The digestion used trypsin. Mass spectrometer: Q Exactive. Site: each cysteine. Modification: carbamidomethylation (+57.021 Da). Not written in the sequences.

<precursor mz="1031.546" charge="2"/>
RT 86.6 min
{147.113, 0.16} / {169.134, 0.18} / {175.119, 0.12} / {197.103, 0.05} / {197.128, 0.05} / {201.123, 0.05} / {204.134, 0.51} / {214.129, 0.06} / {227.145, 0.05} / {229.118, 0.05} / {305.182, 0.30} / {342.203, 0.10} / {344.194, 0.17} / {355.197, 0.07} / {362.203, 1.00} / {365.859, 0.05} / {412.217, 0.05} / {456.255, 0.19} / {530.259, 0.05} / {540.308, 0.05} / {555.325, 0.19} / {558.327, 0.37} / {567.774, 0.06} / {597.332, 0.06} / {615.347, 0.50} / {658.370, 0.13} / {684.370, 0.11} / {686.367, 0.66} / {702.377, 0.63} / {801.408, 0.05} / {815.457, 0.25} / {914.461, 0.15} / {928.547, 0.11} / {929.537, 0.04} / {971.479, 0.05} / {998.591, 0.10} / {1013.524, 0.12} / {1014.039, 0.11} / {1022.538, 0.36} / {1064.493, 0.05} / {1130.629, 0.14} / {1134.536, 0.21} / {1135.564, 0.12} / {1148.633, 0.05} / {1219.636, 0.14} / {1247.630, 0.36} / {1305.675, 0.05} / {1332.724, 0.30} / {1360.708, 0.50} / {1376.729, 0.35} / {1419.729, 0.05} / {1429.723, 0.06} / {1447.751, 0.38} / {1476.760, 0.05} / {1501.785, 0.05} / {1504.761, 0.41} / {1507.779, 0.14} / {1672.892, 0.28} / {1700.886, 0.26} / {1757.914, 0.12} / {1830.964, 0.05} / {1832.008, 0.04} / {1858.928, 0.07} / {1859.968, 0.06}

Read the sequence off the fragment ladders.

The neutral mass calculated from the precursor m/z 1031.546 and charge 2+ is 2061.077 Da.

The y series goes from the C-terminus, and its starting value is water plus a proton (19.018):
y1 147.113: +128.095 = K
y2 204.134: +57.021 = G
y3 305.182: +101.048 = T
y4 362.203: +57.021 = G
y6 558.327: +196.124 = a gap that fits P + V (order open)
y7 615.347: +57.020 = G
y8 702.377: +87.030 = S
y9 815.457: +113.080 = L/I
y10 928.547: +113.090 = L/I
y12 1148.633: +220.086 = a gap that fits G + Y (order open)
y14 1376.729: +228.096 = a gap that fits D + L/I, or E + V, or M + P, or N + N (order open)
y15 1507.779: +131.050 = M
Gap between the last y ion and the whole peptide (MH+): 554.31 = a gap that this step does not resolve

b ions, from the N-terminus, starting at a proton (1.007):
b2 214.129: +213.122 = a gap that fits G + R, or N + V (order open)
b4 456.255: +242.126 = a gap that fits E + L/I, or K + N (order open)
b5 555.325: +99.070 = V
b6 686.367: +131.042 = M
b8 914.461: +228.094 = a gap that fits D + L/I, or E + V, or M + P, or N + N (order open)
b9 971.479: +57.018 = G
b10 1134.536: +163.057 = Y
b11 1247.630: +113.094 = L/I
b12 1360.708: +113.078 = L/I
b13 1447.751: +87.043 = S
b14 1504.761: +57.010 = G
b16 1700.886: +196.125 = a gap that fits P + V (order open)
b17 1757.914: +57.028 = G
The whole peptide (MH+ - H2O) lies 286.16 above the last b ion, matching a gap that this step does not resolve

Putting the steps together: [213.122 Da][242.126 Da]VM[228.094 Da]GYLLSG[196.125 Da]GTGK. This is not a full sequence. L is written for L/I.

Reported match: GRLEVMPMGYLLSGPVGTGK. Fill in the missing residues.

The gap of 213.122 is GR, calculated 213.123.
The gap of 242.126 is LE, calculated 242.127.
The gap of 228.094 is PM, calculated 228.093.
The gap of 196.125 is PV, calculated 196.121.
The whole peptide comes to 2061.075 Da, against 2061.077 measured.

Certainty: 0.99
What each peak is:
mz,ion
147.113,y(1)
169.134,internal PV-28
197.103,b(2)-17
197.128,internal PV
201.123,internal LS
204.134,y(2)
214.129,b(2)
229.118,internal EV
305.182,y(3)
342.203,internal LEV
344.194,y(4)-18
355.197,internal LSGP
362.203,y(4)
412.217,internal PVGTG
456.255,b(4)
540.308,y(6)-18
555.325,b(5)
558.327,y(6)
567.774,b(10)^2
597.332,y(7)-18
615.347,y(7)
658.370,a(6)
684.370,y(8)-18
686.367,b(6)
702.377,y(8)
801.408,b(15)^2
815.457,y(9)
914.461,b(8)
928.547,y(10)
971.479,b(9)
1022.538,parent-18^2
1130.629,y(12)-18
1134.536,b(10)
1148.633,y(12)
1219.636,a(11)
1247.630,b(11)
1332.724,a(12)
1360.708,b(12)
1376.729,y(14)
1429.723,b(13)-18
1447.751,b(13)
1476.760,a(14)
1504.761,b(14)
1507.779,y(15)
1672.892,a(16)
1700.886,b(16)
1757.914,b(17)
1830.964,y(18)-18